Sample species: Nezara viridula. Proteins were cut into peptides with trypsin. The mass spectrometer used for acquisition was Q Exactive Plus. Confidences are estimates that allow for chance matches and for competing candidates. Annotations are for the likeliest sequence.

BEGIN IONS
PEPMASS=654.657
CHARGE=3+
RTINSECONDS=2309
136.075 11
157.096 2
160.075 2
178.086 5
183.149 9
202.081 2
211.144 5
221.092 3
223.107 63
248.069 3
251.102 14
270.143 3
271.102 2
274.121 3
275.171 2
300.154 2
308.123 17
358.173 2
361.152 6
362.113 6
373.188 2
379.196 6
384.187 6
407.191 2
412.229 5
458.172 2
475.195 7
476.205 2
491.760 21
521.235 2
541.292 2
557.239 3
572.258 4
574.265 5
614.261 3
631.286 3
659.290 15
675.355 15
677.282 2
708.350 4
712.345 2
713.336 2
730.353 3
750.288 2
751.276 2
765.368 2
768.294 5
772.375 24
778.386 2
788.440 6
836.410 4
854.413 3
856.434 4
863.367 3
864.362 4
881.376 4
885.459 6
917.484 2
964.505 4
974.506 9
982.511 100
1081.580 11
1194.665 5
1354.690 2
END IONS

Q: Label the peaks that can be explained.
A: y3 +GAK = 275.171, y4 +H = 412.229, y5 +C[+57.0215] = 572.258, y6 +S = 659.290, y7 +L = 772.375, y8 +I = 885.459, y9 +P = 982.511, y9++ = 491.760, y10 +V = 1081.580, y10++ = 541.292, y11 +L = 1194.665, y12 +C[+57.0215] = 1354.690, y14++ +NS = 778.386, y16++ +GV = 856.434, b2 +SY = 251.102, b3 +G = 308.123, b4 +V = 407.191, b5 +N = 521.235, b7 +SC[+57.0215] = 768.294, b8 +L = 881.376, y9-H2O = 964.505, b7-H2O = 750.288, b7-NH3 = 751.276, b8-H2O = 863.367, a2 = 223.107, a4 = 379.196, int(GV) = 157.096, int(PI-CO) = 183.149, int(NS) = 202.081, int(PI) = 211.144, int(YG) = 221.092, int(SC[+57.0215]) = 248.069, int(C[+57.0215]L) = 274.121, int(GVNS) = 358.173, int(SC[+57.0215]L) = 361.152, int(NSC[+57.0215]) = 362.113, int(C[+57.0215]LV) = 373.188, int(NSC[+57.0215]L) = 475.195, int(PILSC[+57.0215]H) = 708.350, Y immonium = 136.075

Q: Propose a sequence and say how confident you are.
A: SYGVNSC[+57.0215]LVPILSC[+57.0215]HGAK (0.99)

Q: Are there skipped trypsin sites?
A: No missed cleavages.

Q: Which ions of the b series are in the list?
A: b2, b3, b4, b5, b7 and b8.